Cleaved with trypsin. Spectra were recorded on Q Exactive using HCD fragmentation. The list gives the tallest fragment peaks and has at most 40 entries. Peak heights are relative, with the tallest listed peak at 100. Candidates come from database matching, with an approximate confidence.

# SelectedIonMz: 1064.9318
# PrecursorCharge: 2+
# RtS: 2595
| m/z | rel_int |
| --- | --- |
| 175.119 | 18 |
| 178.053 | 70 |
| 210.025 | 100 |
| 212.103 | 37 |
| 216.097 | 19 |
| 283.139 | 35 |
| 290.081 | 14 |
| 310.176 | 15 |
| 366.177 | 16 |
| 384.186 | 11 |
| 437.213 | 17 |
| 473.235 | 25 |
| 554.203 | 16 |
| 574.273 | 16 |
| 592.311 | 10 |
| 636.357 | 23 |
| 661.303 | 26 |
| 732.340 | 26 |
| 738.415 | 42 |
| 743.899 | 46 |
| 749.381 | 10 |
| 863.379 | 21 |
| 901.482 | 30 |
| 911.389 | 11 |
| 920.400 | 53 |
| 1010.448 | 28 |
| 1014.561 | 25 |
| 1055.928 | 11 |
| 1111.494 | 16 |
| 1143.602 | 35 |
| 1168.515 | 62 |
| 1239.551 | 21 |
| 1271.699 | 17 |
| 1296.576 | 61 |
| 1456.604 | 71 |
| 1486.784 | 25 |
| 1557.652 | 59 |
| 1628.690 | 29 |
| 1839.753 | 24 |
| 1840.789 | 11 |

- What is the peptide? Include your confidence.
  EC(+57.02)PNATC(+57.02)GAGTFMASHFDR [high, 99%]

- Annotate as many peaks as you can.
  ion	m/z
y1	175.119
internal PN	212.103
internal PNA	283.139
b2	290.081
internal PNAT	384.186
y3	437.213
b5-H2O	554.203
y4	574.273
y5	661.303
y6	732.340
y7	863.379
y17-H2O(2+)	911.389
y17(2+)	920.400
y8	1010.448
parent-H2O(2+)	1055.928
y9	1111.494
y10	1168.515
y11	1239.551
y12	1296.576
y13	1456.604
y14	1557.652
y15	1628.690

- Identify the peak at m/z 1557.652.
  The annotation at m/z 1557.652 is y14, which stands for the last 14 residues (TCGAGTFMASHFDR), charge 1+.

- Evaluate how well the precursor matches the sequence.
  Calculation gives m/z 1064.9353, hence an error of -3.3 ppm.

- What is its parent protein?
  Ubiquitin-ribosomal protein eS31y fusion protein (RPS27AB, P59232), residues 120 to 138; the same sequence is also encoded elsewhere (other genes: 1).

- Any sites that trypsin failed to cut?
  No missed cleavages.